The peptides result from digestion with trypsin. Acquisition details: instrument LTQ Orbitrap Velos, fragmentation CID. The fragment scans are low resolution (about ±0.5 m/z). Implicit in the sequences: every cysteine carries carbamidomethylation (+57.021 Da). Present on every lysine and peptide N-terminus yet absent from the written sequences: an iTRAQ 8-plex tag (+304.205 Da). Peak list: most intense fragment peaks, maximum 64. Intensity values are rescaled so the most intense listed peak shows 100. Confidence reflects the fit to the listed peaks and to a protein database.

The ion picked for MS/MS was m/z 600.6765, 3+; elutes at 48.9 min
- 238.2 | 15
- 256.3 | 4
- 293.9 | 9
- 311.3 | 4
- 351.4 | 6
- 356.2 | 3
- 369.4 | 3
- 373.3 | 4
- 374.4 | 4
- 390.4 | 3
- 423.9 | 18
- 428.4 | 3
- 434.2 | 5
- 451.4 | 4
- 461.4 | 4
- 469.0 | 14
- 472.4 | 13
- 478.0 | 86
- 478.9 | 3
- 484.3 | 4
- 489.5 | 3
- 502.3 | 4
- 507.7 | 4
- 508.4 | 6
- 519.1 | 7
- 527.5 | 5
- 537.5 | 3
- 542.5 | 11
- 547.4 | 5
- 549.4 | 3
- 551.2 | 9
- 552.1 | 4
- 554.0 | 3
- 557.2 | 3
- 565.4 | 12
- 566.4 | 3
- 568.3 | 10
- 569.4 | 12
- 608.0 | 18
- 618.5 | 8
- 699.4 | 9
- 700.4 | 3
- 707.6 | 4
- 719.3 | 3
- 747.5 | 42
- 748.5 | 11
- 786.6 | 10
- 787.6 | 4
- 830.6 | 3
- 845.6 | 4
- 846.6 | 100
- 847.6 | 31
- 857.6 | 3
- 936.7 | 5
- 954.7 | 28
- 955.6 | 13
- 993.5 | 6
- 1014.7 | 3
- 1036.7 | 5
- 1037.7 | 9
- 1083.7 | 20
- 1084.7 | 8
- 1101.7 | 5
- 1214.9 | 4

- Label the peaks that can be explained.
  m/z 390.4: y3
m/z 489.5: y4
m/z 293.9: y5²⁺
m/z 699.4: y6
m/z 786.6: y7
m/z 857.6: y8
m/z 954.7: y9
m/z 478.0: y9²⁺
m/z 527.5: y10²⁺
m/z 434.2: b1
m/z 547.4: b2
m/z 618.5: b3
m/z 747.5: b4
m/z 846.6: b5
m/z 423.9: b5²⁺
m/z 1014.7: b7
m/z 1101.7: b8
m/z 551.2: b8²⁺
m/z 1214.9: b9
m/z 608.0: b9²⁺
m/z 373.3: y3-NH3
m/z 568.3: y5-H2O
m/z 569.4: y5-NH3
m/z 936.7: y9-H2O
m/z 469.0: y9-H2O²⁺
m/z 1036.7: y10-NH3
m/z 1083.7: b8-H2O
m/z 542.5: b8-H2O²⁺
m/z 472.4: y4-NH3 or b6²⁺
m/z 700.4: y6 isotope
m/z 748.5: b4 isotope
m/z 787.6: y7 isotope
m/z 847.6: b5 isotope
m/z 955.6: y9 isotope
m/z 1084.7: b8-H2O isotope

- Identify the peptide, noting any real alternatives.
  ELAEVPASIPVNTR
Probability: 99%

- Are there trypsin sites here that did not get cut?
  None.

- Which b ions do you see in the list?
  b1, b2, b3, b4, b5, b7, b8 and b9.

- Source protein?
  Leucine-rich repeat-containing protein 4B (Lrrc4b, P0CC10, Rattus norvegicus), residues 78 to 91.

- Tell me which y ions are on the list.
  y3, y4, y5, y6, y7, y8, y9 and y10.